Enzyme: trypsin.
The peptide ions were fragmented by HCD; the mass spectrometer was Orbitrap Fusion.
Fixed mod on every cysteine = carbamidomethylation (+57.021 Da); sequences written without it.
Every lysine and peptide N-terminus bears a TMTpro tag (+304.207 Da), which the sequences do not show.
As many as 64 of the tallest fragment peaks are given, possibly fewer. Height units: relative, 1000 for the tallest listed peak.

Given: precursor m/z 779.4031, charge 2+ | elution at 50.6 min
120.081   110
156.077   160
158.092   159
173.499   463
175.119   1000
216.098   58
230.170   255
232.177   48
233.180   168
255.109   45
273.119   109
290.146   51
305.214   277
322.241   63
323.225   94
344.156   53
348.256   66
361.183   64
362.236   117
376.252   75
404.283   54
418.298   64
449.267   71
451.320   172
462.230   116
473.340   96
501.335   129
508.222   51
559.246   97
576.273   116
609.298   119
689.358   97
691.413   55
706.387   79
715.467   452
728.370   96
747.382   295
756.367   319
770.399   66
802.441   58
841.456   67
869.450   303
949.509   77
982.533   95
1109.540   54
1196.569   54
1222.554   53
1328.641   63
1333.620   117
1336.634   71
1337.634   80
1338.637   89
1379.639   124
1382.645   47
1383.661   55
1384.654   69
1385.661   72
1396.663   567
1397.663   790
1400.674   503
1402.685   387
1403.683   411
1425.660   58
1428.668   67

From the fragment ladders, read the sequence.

The precursor appears at m/z 779.4031 with charge 2+; its neutral mass is 1556.792 Da.

Stepping through the y ions from the C-terminus, beginning from water plus a proton (19.018):
y1 175.119: +156.101 = R
y2 290.146: +115.027 = D
y3 361.183: +71.037 = A
y4 462.230: +101.047 = T
y5 576.273: +114.043 = N
y6 689.358: +113.085 = L/I
y7 802.441: +113.083 = L/I
y8 949.509: +147.068 = F
y9 1109.540: +160.031 = C(+57.02)
y10 1196.569: +87.029 = S
Interval from the last y ion to the full peptide (MH+): 361.23 = G with the terminal +304.21

Start at 1.007 (a proton) and follow the b series from the N-terminus:
b1 362.236: +361.229 = G with the terminal +304.21
b2 449.267: +87.031 = S
b3 609.298: +160.031 = C(+57.02)
b4 756.367: +147.069 = F
b5 869.450: +113.083 = L/I
b6 982.533: +113.083 = L/I

matched_peptide = GSCFLINTADR; calculated_mass = 1556.794 Da. Caveat: nothing in these steps tells L from I.

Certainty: 0.99
Annotated peaks: imm(F) = 120.081; y1-NH3 = 158.092; y1 = 175.119; y2-NH3 = 273.119; y2 = 290.146; cleaved tag = 305.214; y3-NH3 = 344.156; y3 = 361.183; b1 = 362.236; b2 = 449.267; y4 = 462.230; internal SCFL = 508.222; y5-NH3 = 559.246; y5 = 576.273; b3 = 609.298; y6 = 689.358; a4 = 728.370; b4 = 756.367; parent-H2O++ = 770.399; y7 = 802.441; a5 = 841.456; b5 = 869.450; y8 = 949.509; b6 = 982.533; y9 = 1109.540; y10 = 1196.569